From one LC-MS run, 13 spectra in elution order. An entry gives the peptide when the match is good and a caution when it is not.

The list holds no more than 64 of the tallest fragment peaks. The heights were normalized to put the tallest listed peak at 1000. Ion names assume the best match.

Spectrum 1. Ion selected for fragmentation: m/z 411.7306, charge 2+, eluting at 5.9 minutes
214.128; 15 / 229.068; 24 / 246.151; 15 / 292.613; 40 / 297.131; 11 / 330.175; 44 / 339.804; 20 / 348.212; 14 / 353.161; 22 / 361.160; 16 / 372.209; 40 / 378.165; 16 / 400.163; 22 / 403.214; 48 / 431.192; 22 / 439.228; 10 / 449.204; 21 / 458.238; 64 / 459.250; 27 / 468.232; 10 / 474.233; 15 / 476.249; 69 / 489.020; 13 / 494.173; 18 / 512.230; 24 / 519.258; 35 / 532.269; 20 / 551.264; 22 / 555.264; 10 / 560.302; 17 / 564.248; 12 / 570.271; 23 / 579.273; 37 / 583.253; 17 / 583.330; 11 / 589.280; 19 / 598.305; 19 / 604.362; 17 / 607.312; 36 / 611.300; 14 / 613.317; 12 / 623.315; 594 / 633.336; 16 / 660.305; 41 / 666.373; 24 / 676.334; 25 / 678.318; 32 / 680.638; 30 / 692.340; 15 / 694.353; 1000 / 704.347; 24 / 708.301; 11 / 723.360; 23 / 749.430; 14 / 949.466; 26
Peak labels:
330.18: b3-NH3
378.17: internal-FET
403.21: p-NH3 2+
449.20: internal-AFET
458.24: b4-H2O
476.25: b4
623.32: y5
676.33: y6-H2O
694.35: y6
Call: KAFETAR - 0.70; alternatively anything else - 0.30

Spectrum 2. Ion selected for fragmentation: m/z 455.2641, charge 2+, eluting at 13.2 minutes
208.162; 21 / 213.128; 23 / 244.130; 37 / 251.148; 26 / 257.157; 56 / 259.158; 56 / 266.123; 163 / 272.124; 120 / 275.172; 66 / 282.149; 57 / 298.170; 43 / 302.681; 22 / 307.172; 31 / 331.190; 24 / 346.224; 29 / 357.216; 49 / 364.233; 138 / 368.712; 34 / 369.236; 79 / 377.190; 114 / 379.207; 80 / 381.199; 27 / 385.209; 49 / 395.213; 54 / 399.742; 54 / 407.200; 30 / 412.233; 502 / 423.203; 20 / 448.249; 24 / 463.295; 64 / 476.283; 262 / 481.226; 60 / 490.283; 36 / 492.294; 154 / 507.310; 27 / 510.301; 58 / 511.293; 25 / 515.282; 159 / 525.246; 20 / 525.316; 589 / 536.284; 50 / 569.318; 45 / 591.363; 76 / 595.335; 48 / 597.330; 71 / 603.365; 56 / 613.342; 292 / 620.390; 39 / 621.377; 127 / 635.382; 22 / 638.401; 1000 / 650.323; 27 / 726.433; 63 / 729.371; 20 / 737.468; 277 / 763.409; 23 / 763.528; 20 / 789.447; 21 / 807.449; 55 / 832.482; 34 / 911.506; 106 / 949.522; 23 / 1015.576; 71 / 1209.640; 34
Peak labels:
244.13: a3
266.12: internal-HQ
272.12: b3
275.17: y2
357.22: a4
364.23: internal-LIH
369.24: y6 2+
379.21: internal-IHQ
385.21: b4
412.23: y3
492.29: internal-LIHQ
525.32: y4
621.38: y5-NH3
638.40: y5
737.47: y6
763.41: b7
Call: GDVLIHQK - 0.99

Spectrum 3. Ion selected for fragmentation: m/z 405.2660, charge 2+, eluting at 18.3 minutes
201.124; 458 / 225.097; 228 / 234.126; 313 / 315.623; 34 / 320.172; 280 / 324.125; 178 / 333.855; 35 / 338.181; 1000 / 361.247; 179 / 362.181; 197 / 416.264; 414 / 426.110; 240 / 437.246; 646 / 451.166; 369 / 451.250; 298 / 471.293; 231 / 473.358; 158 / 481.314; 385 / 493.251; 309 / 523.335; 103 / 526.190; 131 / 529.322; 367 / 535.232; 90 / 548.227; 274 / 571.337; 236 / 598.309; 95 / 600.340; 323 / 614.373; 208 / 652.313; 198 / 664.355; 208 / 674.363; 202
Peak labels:
201.12: b2
320.17: b3-H2O
338.18: b3
Call: ISHIVLK - 0.30; alternatively anything else - 0.70

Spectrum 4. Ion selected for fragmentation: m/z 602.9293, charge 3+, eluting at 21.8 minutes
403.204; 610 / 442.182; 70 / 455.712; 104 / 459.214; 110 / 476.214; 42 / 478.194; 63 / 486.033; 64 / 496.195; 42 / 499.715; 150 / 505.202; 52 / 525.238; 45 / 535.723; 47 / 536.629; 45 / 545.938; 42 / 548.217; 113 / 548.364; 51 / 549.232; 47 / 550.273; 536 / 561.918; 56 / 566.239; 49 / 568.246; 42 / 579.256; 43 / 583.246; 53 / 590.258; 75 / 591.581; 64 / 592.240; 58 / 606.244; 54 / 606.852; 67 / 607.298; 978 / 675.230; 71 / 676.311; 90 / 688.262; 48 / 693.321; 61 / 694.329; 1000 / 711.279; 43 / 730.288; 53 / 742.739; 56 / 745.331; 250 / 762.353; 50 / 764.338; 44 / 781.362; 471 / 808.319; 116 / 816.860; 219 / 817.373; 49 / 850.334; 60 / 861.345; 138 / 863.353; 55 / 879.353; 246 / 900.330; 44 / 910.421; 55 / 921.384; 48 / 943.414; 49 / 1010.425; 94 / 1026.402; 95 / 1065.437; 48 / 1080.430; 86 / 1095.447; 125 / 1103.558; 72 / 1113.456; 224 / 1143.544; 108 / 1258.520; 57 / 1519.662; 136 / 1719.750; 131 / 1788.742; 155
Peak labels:
403.20: y4
455.71: y9-H2O 2+
499.72: y10-NH3 2+
505.20: b10-NH3 2+
548.22: b11-H2O 2+
549.23: b5
550.27: y5
590.26: y6-NH3
592.24: b12-NH3 2+
607.30: y6
676.31: y7-H2O
694.33: y7
764.34: y8-NH3
781.36: y8
808.32: b17-NH3 2+
816.86: y16 2+
861.35: b9-H2O
879.35: b9
910.42: y9-H2O
1095.45: b11-H2O
1113.46: b11
1719.75: y17
Call: SSDMKEGGSFSSGFGNGR - 0.99

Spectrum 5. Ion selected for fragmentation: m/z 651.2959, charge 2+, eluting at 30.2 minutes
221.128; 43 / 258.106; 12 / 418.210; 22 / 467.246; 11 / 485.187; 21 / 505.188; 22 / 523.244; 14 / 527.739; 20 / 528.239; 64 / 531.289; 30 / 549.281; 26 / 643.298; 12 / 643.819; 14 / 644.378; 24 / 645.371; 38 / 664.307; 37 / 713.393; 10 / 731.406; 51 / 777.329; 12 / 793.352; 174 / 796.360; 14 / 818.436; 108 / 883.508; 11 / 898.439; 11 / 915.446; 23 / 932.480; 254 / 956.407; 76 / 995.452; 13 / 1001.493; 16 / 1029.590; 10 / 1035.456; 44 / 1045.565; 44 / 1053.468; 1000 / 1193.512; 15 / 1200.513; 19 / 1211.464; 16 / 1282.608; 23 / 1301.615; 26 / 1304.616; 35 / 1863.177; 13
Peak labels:
221.13: a2
549.28: y4
664.31: y5
793.35: y6
956.41: y7
1035.46: y8-H2O
1053.47: y8
Call: TFPYEDC[Carbamidomethyl]TIR - 0.99
Further peaks fit a co-eluting peptide: ADAINSSILNER, 2+, precursor 651.84. Ions: b3 258.11, y4 531.29, y6 731.41, y7 818.44, y8 932.48, y9 1045.57

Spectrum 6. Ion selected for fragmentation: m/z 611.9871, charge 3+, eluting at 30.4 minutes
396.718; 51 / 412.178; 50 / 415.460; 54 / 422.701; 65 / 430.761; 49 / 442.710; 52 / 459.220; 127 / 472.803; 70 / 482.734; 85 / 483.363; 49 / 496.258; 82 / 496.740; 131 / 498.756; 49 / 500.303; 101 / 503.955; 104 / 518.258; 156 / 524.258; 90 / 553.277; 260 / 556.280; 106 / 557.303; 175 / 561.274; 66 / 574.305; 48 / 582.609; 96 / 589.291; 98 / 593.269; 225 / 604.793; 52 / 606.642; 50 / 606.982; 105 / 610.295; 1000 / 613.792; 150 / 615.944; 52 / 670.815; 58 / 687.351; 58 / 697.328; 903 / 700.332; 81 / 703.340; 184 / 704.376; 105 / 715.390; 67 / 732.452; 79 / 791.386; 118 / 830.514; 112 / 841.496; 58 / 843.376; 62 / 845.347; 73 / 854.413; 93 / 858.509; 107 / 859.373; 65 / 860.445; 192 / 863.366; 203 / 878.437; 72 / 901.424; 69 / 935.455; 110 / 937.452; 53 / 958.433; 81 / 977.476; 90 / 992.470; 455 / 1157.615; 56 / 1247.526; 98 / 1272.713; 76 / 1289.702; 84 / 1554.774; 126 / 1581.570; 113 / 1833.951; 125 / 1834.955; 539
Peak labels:
518.26: y4
557.30: b9-H2O 2+
589.29: y5
703.34: y6
715.39: b12 2+
830.51: a7
841.50: b7-NH3
845.35: y7-H2O
858.51: b7
863.37: y7
958.43: y8-H2O
1833.95: p
Call: KYKPEIVLC[Carbamidomethyl]NAIDDR - 0.90

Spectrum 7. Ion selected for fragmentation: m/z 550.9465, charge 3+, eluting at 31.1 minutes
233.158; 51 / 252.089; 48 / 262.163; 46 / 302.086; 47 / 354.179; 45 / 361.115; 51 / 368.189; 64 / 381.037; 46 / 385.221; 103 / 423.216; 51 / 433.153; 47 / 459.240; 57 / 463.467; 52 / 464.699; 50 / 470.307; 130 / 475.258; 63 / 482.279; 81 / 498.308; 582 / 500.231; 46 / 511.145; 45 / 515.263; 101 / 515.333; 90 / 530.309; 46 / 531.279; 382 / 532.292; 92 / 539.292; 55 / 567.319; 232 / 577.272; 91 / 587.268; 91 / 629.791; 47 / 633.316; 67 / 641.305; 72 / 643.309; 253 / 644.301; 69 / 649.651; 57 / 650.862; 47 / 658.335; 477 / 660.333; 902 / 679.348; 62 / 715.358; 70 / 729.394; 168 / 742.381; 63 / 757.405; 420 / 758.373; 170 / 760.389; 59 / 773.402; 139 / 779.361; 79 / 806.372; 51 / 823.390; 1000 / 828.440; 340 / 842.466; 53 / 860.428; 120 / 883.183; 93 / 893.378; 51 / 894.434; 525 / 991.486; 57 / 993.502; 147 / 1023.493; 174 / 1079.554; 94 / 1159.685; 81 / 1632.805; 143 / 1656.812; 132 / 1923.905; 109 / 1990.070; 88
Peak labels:
368.19: b4-NH3
385.22: b4
470.31: a5
498.31: b5
577.27: y9 2+
641.31: b6-NH3
643.31: y5-NH3
658.34: b6
660.33: y5
757.41: b7
806.37: y6-NH3
823.39: y6
828.44: b8
894.43: y7
993.50: y8
Call: KANAIC[Carbamidomethyl]VAYENLER - 0.99

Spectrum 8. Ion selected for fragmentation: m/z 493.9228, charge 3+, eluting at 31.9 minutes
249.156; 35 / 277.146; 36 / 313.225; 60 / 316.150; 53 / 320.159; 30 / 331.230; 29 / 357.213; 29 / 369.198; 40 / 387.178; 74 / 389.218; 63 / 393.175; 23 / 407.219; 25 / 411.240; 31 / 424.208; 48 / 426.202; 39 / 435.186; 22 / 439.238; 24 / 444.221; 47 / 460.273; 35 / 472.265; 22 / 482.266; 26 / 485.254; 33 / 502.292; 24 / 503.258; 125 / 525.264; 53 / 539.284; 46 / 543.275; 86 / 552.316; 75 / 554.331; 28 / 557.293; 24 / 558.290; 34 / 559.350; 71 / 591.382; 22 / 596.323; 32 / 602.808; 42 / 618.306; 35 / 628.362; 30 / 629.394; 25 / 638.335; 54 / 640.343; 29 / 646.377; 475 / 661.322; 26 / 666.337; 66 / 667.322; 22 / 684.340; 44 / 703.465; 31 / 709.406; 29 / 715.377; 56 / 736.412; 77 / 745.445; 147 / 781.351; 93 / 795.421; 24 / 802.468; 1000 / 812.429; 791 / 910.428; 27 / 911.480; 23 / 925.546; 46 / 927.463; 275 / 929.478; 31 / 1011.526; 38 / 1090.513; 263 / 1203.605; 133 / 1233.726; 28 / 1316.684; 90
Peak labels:
249.16: a2
389.22: internal-PYK
503.26: internal-PYKN
552.32: y4
667.32: b10 2+
715.38: y5
812.43: y6
910.43: b7-H2O
927.46: y7
1090.51: y8
1203.61: y9
1316.68: y10
Call: YLIYDPYKNYK - 0.99
Further peaks fit a co-eluting peptide: ALGVSVEAIK, 2+, precursor 493.80. Ions: y4 460.27, y6 646.38, y7 745.45, y8 802.47

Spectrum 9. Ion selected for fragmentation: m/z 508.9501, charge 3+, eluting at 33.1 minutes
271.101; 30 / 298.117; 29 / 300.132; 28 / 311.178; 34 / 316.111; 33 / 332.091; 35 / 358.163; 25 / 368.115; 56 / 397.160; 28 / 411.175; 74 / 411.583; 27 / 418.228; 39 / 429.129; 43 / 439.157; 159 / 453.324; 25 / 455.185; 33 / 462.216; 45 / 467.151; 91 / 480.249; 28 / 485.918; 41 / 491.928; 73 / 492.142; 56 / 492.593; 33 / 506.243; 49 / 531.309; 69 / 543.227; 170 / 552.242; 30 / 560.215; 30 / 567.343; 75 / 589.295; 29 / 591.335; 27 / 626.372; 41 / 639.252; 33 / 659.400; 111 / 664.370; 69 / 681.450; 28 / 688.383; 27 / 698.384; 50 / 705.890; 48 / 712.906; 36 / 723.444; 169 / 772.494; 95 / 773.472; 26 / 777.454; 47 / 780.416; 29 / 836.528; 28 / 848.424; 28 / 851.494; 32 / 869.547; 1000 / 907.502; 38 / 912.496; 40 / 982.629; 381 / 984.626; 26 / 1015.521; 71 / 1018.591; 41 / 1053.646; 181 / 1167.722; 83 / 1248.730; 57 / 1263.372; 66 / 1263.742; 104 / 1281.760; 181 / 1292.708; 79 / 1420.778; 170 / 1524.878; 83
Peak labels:
300.13: internal-NNA
418.23: y4
531.31: y5
659.40: y6
705.89: y13 2+
772.49: y7
848.42: b8-H2O
869.55: y8
982.63: y9
1053.65: y10
1167.72: y11
1263.74: y12-H2O
1281.76: y12
Call: NENNALPLKLDGVK - 0.99

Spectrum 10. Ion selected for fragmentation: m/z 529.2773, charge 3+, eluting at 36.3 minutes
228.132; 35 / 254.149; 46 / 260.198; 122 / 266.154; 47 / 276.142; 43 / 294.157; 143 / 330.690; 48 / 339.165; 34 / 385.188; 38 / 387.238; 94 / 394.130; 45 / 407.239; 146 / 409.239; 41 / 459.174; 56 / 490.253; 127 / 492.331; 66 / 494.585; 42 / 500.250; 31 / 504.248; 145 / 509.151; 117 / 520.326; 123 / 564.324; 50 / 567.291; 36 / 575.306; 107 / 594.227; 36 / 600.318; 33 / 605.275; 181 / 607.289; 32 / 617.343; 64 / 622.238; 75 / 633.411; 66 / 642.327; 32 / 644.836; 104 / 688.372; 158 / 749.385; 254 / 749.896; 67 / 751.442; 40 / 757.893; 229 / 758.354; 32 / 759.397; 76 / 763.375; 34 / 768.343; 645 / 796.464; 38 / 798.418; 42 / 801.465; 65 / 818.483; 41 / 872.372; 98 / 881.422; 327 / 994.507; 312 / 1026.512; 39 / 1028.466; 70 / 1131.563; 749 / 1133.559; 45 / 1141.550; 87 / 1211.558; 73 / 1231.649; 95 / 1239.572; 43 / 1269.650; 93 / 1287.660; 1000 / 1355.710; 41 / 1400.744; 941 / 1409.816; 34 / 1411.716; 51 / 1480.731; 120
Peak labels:
228.13: internal-NI
260.20: y2
294.16: internal-GVH
339.17: b4-NH3
407.24: internal-IGVH
459.17: internal-DDDI
490.25: y4
509.15: internal-YDDD
605.28: y5
688.37: b7-NH3
749.39: y13-NH3 2+
757.89: y13 2+
768.34: y6
801.47: b8-NH3
818.48: b8
881.42: y7
994.51: y8
1131.56: y9
1269.65: y11-H2O
1287.66: y11
1400.74: y12
Call: ANIGVHIIYDDDIK - 0.50; alternatively ANIGVHLIYDDDIK - 0.50

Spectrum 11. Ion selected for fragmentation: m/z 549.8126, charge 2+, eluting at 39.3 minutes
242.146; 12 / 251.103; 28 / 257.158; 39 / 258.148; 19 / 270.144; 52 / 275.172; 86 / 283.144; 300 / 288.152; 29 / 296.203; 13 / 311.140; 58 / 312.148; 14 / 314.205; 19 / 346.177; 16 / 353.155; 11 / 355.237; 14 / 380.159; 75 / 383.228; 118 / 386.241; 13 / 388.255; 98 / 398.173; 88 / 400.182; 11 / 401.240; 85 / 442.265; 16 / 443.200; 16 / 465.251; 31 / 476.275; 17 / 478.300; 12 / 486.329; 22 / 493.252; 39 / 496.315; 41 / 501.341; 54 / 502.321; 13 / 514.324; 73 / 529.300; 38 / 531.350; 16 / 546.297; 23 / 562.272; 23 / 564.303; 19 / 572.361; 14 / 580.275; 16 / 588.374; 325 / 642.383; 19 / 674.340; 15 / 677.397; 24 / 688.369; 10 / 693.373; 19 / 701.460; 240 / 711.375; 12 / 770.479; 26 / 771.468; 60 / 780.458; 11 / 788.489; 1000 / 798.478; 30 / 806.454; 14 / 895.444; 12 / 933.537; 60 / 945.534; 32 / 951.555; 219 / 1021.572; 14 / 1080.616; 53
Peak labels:
251.10: internal-YS
258.15: y2-NH3
275.17: y2
283.14: a2
311.14: b2
355.24: internal-LIQ
380.16: b3-H2O
388.26: y3
398.17: b3
401.24: internal-SISL
442.27: internal-SLIQ
501.34: y4
580.28: b5-H2O
588.37: y5
701.46: y6
711.38: b6
770.48: y7-H2O
771.47: y7-NH3
788.49: y7
806.45: b7-H2O
933.54: y8-H2O
951.56: y8
Call: FYSISLIQK - 0.99

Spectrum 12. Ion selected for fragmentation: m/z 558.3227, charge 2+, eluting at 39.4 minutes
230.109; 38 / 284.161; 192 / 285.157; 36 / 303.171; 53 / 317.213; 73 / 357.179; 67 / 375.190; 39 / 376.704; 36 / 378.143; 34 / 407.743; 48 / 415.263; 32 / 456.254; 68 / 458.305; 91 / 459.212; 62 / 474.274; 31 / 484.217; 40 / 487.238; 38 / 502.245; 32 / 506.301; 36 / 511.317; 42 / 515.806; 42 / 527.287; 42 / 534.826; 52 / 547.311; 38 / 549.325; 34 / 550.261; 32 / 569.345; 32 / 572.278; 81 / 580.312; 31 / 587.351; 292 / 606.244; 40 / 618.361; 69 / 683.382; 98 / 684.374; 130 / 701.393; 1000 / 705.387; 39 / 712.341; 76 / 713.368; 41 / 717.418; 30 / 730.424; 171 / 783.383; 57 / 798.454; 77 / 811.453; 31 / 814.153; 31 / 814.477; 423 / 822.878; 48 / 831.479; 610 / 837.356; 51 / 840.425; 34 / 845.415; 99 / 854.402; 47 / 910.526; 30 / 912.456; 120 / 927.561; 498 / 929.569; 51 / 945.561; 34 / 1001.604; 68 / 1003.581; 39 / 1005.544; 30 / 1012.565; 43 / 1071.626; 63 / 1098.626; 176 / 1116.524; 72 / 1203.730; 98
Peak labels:
284.16: b3-H2O
357.18: internal-INE
407.74: y7 2+
458.31: y4
569.35: y5-H2O
587.35: y5
683.38: y6-H2O
701.39: y6
814.48: y7
910.53: y8-NH3
927.56: y8
Call: STLINELVAR - 0.99

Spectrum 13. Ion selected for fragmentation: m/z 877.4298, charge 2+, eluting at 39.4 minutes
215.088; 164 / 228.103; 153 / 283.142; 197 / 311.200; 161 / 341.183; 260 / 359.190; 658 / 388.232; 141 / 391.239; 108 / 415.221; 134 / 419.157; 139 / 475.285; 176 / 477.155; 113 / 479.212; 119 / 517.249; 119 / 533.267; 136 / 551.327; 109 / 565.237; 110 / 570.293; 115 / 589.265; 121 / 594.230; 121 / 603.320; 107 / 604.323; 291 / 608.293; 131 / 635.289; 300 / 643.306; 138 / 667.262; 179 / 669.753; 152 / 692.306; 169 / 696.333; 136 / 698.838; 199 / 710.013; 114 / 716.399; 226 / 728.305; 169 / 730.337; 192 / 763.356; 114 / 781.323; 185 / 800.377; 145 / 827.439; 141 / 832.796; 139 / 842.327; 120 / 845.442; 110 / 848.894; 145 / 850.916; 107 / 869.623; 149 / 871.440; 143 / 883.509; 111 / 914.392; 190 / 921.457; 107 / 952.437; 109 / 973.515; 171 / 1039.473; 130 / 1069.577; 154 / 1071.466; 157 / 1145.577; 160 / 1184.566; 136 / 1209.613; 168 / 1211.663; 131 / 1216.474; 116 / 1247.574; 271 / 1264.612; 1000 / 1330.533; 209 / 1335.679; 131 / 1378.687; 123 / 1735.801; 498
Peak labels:
341.18: b4-H2O
359.19: b4
388.23: y3
603.32: y5
716.40: y6
763.36: b8-H2O
827.44: y7-H2O
845.44: y7
973.52: y8
1247.57: y11-NH3
1264.61: y11
Call: SSALMGSFQEIQSVNR - 0.90

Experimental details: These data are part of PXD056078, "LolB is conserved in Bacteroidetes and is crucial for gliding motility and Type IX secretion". Sample source (organism): Flavobacterium johnsoniae. enzyme=trypsin. Run on timsTOF Pro.